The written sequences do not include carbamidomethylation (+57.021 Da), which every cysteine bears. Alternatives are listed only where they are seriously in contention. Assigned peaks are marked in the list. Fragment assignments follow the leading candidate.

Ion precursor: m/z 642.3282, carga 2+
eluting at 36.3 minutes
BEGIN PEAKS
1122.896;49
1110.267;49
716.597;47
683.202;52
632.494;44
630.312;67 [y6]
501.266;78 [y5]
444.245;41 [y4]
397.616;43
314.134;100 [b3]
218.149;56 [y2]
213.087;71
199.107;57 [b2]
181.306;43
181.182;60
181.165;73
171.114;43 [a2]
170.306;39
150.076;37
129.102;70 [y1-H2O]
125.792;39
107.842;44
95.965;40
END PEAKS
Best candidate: TPDINIEGPEAK, high
Formula: C55H90N14O21
Calculated mass: 1282.6405 Da
Mass error: +1.1 ppm
Taxon: Mus musculus
Order not shown by the fragments: T1-P2, I4-I6, P9-E10, A11-K12

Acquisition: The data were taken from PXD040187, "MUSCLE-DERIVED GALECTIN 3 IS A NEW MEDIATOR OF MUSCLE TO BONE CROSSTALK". This one is from Mus musculus. Cleaved with trypsin. Run on Q Exactive.